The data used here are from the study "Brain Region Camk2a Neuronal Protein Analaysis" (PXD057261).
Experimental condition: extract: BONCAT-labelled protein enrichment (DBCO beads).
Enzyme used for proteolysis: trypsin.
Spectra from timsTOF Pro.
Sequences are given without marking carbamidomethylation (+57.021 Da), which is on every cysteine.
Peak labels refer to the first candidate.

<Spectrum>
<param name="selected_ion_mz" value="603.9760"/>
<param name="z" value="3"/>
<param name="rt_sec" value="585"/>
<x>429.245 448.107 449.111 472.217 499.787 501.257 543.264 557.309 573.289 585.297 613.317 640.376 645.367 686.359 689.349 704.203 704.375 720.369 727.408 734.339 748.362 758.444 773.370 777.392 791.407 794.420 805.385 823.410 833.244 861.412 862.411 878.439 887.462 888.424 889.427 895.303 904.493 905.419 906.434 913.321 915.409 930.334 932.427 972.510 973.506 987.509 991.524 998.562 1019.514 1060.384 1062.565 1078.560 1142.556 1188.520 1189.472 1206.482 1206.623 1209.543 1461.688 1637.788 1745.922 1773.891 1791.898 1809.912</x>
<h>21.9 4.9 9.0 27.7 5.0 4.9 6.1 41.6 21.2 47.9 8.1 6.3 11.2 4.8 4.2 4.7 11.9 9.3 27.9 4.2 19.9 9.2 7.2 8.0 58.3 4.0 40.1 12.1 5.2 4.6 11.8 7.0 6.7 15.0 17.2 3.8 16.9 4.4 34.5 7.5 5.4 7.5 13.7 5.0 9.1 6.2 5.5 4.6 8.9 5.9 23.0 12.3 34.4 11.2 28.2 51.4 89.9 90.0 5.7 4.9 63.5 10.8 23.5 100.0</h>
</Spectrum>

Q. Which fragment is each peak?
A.
m/z 429.25: y4
m/z 472.22: b4
m/z 501.26: b9-H2O^2+
m/z 585.30: b5
m/z 613.32: y11^2+
m/z 640.38: y6-CH4SO
m/z 704.38: y6
m/z 720.37: a6
m/z 727.41: y7-CH4SO
m/z 748.36: b6
m/z 777.39: a7
m/z 791.41: y7
m/z 805.39: b7
m/z 823.41: b15-H2O^2+
m/z 878.44: a8
m/z 887.46: y8-NH3
m/z 888.42: b8-H2O
m/z 904.49: y8
m/z 906.43: b8
m/z 991.52: a9
m/z 998.56: y10-CH4SO
m/z 1019.51: b9
m/z 1062.57: y10
m/z 1809.91: prec

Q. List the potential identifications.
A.
* RGEEIYGTISM(ox)KPNAK (0.99)

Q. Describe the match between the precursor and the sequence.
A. The deviation from the calculated m/z of 603.9770 is -1.6 ppm.

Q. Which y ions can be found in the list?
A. y4, y6, y7, y8, y10 and y11.